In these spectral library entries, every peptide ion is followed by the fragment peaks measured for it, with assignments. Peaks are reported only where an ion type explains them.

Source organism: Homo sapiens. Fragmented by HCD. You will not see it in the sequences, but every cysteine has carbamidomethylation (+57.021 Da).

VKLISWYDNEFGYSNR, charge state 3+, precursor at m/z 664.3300
120.081 255 F immonium
136.076 174 Y immonium
159.092 99 W immonium
173.129 102 IS-CO internal
175.120 60 y1
199.181 165 LI-CO internal
201.124 39 IS internal
227.176 58 LI internal
228.171 72 b2
244.093 36 NE internal
246.125 68 SW-CO internal
274.120 118 SW internal
289.161 33 y2
341.256 50 b3
355.272 42 KLI internal
372.178 46 y6^2+
376.196 220 y3
454.339 70 b4
539.260 196 y4
596.281 999 y5
727.453 52 b6
743.349 498 y6
872.387 75 y7
986.434 59 y8
1005.551 52 b8
1119.585 50 b9
1248.640 77 b10
1264.529 35 y10
Est. probability: 0.90